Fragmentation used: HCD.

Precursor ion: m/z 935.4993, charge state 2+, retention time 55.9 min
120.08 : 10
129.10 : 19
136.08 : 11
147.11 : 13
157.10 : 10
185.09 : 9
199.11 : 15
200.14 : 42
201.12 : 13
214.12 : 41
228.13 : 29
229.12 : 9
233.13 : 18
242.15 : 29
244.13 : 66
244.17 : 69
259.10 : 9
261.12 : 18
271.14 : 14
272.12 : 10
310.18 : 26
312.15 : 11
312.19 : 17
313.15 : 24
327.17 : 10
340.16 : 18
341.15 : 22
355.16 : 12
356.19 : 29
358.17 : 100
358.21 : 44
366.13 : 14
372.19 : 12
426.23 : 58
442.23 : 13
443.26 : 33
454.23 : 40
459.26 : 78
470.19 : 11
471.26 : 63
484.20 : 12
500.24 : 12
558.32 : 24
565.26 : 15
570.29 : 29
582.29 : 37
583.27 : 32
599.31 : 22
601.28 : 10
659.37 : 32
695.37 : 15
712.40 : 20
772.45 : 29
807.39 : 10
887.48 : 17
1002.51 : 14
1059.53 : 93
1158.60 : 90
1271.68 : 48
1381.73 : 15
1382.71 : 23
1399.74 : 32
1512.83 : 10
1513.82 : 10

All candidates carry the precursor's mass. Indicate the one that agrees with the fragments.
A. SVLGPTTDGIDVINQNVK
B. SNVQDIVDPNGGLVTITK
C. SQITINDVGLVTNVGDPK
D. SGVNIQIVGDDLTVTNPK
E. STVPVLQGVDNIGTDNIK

SGVNIQIVGDDLTVTNPK, choice D. Counting the matched b and y ions gives 2 for A, 1 for B, 2 for C, 19 for D and 2 for E.

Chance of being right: 99%
Fragment ions: b4 at 358.17 | y10 at 1059.53 | y11 at 1158.60 | y4 at 459.26 | y2 at 244.17 | b3 at 244.13 | b5 at 471.26 | y12 at 1271.68 | y3 at 358.21 | internal-NI-28 at 200.14 | internal-VN at 214.12 | b5-17 at 454.23 | b6-17 at 582.29 | a5 at 443.26 | y13 at 1399.74 | y6 at 659.37 | internal-NI at 228.13 | internal-IQ at 242.15 | y7 at 772.45 | internal-NIQ at 356.19 | internal-TNP at 313.15 | y5 at 558.32 | y13-17 at 1382.71 | b4-17 at 341.15 | b6 at 599.31 | b7 at 712.40 | y1-18 at 129.10 | b4-18 at 340.16 | y8 at 887.48 | b7-17 at 695.37 | y13-18 at 1381.73 | internal-GVN at 271.14 | y9 at 1002.51 | internal-TV at 201.12 | y1 at 147.11 | y4-17 at 442.23 | internal-VGD at 272.12 | internal-GV at 157.10 | y14 at 1512.83 | internal-DL at 229.12